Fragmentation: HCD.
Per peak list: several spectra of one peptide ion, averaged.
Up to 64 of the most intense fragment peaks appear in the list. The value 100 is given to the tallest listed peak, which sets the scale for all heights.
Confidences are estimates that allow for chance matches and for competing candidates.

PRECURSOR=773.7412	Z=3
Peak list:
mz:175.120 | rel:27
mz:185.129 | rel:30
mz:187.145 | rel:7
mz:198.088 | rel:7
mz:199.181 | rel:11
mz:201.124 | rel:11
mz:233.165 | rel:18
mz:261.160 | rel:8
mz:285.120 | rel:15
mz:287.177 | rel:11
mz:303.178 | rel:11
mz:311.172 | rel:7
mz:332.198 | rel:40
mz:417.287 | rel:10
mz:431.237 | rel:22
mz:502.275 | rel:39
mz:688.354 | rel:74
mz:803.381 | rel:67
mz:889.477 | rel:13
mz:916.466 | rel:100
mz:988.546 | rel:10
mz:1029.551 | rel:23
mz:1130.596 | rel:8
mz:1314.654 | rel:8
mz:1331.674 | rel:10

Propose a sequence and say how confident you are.
LAFISQSAAVSNTILDWAQQR
Est. probability: 99%
Lower-ranked matches: n/a

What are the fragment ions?
175.120 = y1 | 185.129 = b2 | 201.124 = int(IS) | 233.165 = int(FI-CO) | 261.160 = int(FI) | 303.178 = y2 | 332.198 = b3 | 431.237 = y3 | 502.275 = y4 | 688.354 = y5 | 803.381 = y6 | 889.477 = b9 | 916.466 = y7 | 988.546 = b10 | 1029.551 = y8 | 1130.596 = y9 | 1314.654 = y11-NH3 | 1331.674 = y11

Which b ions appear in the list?
b2, b3, b9 and b10.

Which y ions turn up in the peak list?
y1, y2, y3, y4, y5, y6, y7, y8, y9 and y11.